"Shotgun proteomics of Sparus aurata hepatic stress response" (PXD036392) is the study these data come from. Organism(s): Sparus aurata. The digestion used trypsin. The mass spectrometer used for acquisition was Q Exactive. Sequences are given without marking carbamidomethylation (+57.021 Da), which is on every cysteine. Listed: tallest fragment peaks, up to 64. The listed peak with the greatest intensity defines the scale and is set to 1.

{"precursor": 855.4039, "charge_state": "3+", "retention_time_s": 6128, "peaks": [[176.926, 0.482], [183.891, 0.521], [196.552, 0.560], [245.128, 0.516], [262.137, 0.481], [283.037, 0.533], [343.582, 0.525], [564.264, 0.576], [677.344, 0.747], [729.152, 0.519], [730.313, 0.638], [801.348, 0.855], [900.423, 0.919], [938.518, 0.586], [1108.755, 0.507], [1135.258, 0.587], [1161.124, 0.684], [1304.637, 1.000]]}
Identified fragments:
| m/z | ion |
|---|---|
| 262.137 | y2 |
| 564.264 | y6 |
| 677.344 | y7 |
| 730.313 | b7 |
| 801.348 | b8 |
| 900.423 | b9 |
| 1304.637 | y13 |
Candidates, best first:
1. SHN[Deamidated]GGIYAVSWSPDSSQLISASGDK: moderate